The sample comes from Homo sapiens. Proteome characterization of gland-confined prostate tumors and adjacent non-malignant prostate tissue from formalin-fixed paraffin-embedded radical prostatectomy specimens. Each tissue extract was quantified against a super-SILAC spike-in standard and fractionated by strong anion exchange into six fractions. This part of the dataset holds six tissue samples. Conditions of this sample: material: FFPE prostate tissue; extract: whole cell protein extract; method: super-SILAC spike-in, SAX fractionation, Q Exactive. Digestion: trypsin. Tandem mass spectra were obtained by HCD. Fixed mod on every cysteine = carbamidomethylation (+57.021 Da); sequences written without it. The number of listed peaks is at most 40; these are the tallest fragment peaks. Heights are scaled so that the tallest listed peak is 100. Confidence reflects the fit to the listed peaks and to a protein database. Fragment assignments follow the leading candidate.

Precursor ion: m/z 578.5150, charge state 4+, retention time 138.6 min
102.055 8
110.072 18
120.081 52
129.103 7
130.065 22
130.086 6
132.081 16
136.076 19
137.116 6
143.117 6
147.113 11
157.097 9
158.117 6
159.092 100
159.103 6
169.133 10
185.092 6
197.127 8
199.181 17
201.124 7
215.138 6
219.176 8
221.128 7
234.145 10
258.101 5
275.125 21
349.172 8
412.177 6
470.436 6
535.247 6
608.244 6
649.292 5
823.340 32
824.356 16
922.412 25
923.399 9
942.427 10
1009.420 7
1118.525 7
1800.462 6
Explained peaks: 147.113: y(1) +K, 234.145: y(2) +S, 349.172: y(3) +N[Deamidated], 535.247: y(4) +W, 649.292: y(5) +N, 922.412: y(7) +SW, 1118.525: y(9) +PV, 275.125: b(2) +HH, 823.340: b(7), 412.177: b(7)(2+), 1009.420: b(8) +W, 129.103: y(1)-18, 130.086: y(1)-17, 157.097: PS-28 internal, 169.133: PV-28 internal, 185.092: PS internal, 197.127: PV internal, 102.055: immonium E, 110.072: immonium H, 120.081: immonium F, 159.092: immonium W
First choice: HHEGFTNWPSPVSWNWN[Deamidated]SK
Match confidence: 98%
Modified residues: deamidation on N17 | Chemical formula: C107H139N29O30 | Monoisotopic mass: 2310.0243 Da | Precursor error: +2.9 ppm | Source protein: Tissue alpha-L-fucosidase (FUCA1, P04066) | Residues: 138-156 | Observed mass: 2310.031 Da